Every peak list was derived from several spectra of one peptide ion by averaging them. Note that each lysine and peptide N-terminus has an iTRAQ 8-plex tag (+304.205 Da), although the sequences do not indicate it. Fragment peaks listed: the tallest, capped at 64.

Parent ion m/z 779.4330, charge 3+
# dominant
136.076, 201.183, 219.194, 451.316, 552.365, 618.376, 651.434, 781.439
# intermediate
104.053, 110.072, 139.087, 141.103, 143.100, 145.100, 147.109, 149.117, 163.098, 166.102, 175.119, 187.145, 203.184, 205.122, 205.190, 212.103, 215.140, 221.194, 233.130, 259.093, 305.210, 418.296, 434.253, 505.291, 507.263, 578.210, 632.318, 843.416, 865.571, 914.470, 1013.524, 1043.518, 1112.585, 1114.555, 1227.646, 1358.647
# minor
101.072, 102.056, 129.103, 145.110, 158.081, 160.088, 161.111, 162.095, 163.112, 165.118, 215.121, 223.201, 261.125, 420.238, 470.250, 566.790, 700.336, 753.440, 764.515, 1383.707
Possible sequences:
1. EALYPYSDDLTIVTK	confident, 99%
Modifications: only the fixed ones
Monoisotopic mass: 2335.2773 Da
Matched intensity: 38%
Backbone bonds with an ion: 10 of 14
Protein: Pyridoxine 4-dehydrogenase (pdxI, P25906)
Position in protein: 70-84
Order not fixed by the main ion series: P5-D9
Fragment assignments: y(1) 451.32; y(2) 552.37; y(3) 651.43; y(4) 764.52; y(5) 865.57; b(1) 434.25; b(2) 505.29; b(3) 618.38; b(4) 781.44; b(9) 1358.65; a(4) 753.44; internal-PYSDD 578.21; imm E 102.06; imm Y 136.08; whole tag 305.21

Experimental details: The biological material was derived from Escherichia coli. How were the ions fragmented? By HCD.